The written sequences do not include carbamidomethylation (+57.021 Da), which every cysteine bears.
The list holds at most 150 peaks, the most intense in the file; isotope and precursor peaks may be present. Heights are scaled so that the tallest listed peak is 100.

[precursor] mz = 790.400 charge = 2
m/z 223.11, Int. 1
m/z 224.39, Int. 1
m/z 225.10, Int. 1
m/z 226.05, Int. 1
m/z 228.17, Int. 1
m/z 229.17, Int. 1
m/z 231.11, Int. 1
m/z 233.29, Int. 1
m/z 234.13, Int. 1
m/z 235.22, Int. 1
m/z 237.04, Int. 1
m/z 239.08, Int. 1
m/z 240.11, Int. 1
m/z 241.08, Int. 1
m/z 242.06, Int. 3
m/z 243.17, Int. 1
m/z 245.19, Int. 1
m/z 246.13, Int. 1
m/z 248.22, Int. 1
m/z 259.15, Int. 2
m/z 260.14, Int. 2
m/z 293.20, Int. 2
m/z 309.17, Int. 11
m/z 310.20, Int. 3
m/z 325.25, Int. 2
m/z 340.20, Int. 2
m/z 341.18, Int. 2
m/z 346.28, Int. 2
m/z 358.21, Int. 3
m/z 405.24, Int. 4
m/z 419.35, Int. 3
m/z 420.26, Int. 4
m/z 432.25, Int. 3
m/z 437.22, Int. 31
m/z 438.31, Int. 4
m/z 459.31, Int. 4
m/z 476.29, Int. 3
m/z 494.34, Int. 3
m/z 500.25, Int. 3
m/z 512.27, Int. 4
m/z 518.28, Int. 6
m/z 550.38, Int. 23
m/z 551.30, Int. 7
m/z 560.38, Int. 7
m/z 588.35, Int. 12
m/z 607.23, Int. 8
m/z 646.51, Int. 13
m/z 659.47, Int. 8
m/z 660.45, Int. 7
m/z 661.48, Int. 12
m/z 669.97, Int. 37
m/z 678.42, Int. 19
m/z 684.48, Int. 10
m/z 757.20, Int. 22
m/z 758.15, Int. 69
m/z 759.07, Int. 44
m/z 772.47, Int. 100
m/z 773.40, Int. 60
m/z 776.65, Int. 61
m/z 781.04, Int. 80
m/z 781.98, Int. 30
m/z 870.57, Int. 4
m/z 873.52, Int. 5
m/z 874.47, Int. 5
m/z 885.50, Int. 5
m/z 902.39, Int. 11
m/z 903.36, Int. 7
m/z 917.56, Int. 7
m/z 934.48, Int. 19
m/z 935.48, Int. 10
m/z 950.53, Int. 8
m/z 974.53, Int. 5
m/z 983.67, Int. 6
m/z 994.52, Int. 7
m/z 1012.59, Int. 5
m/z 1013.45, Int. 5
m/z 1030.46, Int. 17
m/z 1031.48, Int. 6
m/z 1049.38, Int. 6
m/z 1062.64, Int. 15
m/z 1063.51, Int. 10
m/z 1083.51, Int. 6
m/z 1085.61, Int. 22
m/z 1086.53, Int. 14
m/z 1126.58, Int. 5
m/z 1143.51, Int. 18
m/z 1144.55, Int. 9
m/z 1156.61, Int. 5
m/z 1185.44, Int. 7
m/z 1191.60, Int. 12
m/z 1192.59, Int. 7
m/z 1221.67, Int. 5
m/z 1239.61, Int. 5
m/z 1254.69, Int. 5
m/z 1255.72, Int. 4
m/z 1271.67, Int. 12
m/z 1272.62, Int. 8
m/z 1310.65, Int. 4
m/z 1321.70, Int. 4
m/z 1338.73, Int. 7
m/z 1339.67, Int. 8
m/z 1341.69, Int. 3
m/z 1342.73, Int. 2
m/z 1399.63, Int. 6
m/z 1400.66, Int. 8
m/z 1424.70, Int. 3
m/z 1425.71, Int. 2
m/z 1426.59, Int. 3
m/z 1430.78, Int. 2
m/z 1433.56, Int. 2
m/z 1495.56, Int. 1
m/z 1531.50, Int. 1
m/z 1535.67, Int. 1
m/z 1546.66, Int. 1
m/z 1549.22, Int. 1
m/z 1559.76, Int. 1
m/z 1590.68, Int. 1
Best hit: LQM(+15.99)EQQQQLQQR(+6.02) (prob. 99%)
PTMs: oxidation on M3 and a heavy SILAC label on R12; Molecular formula: C57[13C]6H108N22O23S; Backbone bonds with an ion: 9 of 11; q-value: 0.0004; From protein: Mitochondrial import receptor subunit TOM22 homolog (TOMM22, Q9NS69); Residues: 106-117; Organism: Homo sapiens; Stretches of unproven order: L1-Q2
Fragment assignments:
y2: 309.17
y3: 437.22
y4: 550.38
y5: 678.42
y7: 934.48
y8: 1062.64
y9: 1191.60
y10: 1338.73
y10++: 669.97
b2: 242.06
b4: 518.28
b7: 902.39
b8: 1030.46
b9: 1143.51
b10: 1271.67
b11: 1399.63
y3-NH3: 420.26
y7-NH3: 917.56
y10-NH3: 1321.70
b2-NH3: 225.10
b4-H2O: 500.25
b8-H2O: 1012.59
b8-NH3: 1013.45
b9-NH3: 1126.58
a7: 874.47
prec-H2O++: 781.04
y3 isotope: 438.31
y4 isotope: 551.30
b7 isotope: 903.36
y7 isotope: 935.48
b8 isotope: 1031.48
y8 isotope: 1063.51
b9 isotope: 1144.55
y9 isotope: 1192.59
b10 isotope: 1272.62

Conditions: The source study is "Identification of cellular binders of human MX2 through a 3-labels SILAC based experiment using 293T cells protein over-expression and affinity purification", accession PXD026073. Taxonomy: Homo sapiens. Experimental condition: strain: 293T; material: cell lysate; extract: streptavidin affinity purification. enzyme=trypsin. The experiment used LTQ Orbitrap Velos as its mass spectrometer. Fragment masses are of low resolution, good to about 0.5 m/z.